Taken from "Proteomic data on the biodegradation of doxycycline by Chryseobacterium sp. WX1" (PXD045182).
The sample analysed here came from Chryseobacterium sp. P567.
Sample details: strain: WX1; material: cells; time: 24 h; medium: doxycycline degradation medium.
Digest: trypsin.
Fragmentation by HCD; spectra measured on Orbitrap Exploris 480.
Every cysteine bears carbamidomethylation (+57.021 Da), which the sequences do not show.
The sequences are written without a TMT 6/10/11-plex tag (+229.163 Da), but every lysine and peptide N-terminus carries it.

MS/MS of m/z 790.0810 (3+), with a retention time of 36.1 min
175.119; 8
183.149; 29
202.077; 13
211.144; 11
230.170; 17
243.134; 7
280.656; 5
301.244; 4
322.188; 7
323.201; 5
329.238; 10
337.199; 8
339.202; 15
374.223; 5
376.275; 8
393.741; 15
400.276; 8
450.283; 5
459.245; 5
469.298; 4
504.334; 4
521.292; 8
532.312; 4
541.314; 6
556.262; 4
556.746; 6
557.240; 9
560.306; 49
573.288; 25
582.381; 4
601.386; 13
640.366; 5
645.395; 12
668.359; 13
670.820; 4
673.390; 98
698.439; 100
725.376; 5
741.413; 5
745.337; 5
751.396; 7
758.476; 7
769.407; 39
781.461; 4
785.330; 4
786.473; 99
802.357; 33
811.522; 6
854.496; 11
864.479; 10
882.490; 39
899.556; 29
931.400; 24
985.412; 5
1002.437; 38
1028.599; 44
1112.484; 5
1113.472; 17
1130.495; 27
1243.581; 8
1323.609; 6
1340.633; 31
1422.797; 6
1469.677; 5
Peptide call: VACIIIEPIQAEGGDNHFR 99%
Modified residues: only the fixed ones
Elemental formula: C101[13C]4H167N28[15N]O31S
Explained intensity: 67%
Residues whose order the peaks leave open: G14-D15
Explained peaks:
* 175.12 = y1
* 322.19 = y2
* 459.25 = y3
* 573.29 = y4
* 745.34 = y6
* 802.36 = y7
* 931.40 = y8
* 1002.44 = y9
* 1130.50 = y10
* 1243.58 = y11
* 1340.63 = y12
* 670.82 = y12++
* 1469.68 = y13
* 329.24 = b1
* 400.28 = b2
* 560.31 = b3
* 673.39 = b4
* 786.47 = b5
* 899.56 = b6
* 1028.60 = b7
* 556.26 = y4-NH3
* 785.33 = y7-NH3
* 985.41 = y9-NH3
* 1112.48 = y10-H2O
* 1113.47 = y10-NH3
* 556.75 = y10-H2O++
* 557.24 = y10-NH3++
* 1323.61 = y12-NH3
* 301.24 = a1
* 532.31 = a3
* 645.40 = a4
* 758.48 = a5
* 183.15 = int(PI-CO)
* 211.14 = int(PI)
* 243.13 = int(IE)
* 339.20 = int(PIQ)
* 469.30 = int(IIIE)
* 230.17 = cleaved tag